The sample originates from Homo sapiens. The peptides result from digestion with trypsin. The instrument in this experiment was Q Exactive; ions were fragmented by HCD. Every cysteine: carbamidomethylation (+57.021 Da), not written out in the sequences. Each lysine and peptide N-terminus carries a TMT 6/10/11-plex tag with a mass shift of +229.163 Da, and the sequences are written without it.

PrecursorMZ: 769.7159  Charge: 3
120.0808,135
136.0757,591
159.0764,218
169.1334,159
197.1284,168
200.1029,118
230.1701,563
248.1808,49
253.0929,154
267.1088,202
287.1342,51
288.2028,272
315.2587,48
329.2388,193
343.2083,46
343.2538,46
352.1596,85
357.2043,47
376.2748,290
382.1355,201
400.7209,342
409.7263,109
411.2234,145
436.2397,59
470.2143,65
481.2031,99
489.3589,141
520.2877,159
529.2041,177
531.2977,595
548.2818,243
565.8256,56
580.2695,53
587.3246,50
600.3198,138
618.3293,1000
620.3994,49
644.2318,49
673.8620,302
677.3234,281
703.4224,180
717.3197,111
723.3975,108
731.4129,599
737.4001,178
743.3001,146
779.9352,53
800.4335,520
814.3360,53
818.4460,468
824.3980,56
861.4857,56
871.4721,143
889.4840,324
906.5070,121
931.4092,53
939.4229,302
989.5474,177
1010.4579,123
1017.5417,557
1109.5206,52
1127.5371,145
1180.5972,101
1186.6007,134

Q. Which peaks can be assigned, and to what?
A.
  120.08 imm F
  136.08 imm Y
  159.08 internal SA
  169.13 internal PV-CO
  197.13 internal PV
  200.10 internal AQ
  230.17 cleaved tag
  253.09 internal DH
  267.11 internal HE
  287.13 internal SAQ
  329.24 b1+
  352.16 internal VDH
  382.14 internal DHE
  411.22 internal PVVD
  481.20 internal VDHE
  529.20 internal DHEF
  531.30 b3+
  548.28 internal PVVDH
  600.32 b4-H2O+
  618.33 b4+
  677.32 internal PVVDHE
  703.42 a5+
  717.32 y6+
  731.41 b5+
  800.43 b6-H2O+
  814.34 y7-H2O+
  818.45 b6+
  861.49 a7+
  871.47 b7-H2O+
  889.48 b7+
  931.41 y8+
  989.55 a8+
  1017.54 b8+
  1109.52 y10-H2O+
  1127.54 y10+
  1180.60 b9+

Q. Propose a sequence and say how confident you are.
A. VSDSISAQYPVVDHEFDAV 99%

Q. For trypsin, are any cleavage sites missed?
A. There are none.

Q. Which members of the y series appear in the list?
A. y6, y8 and y10.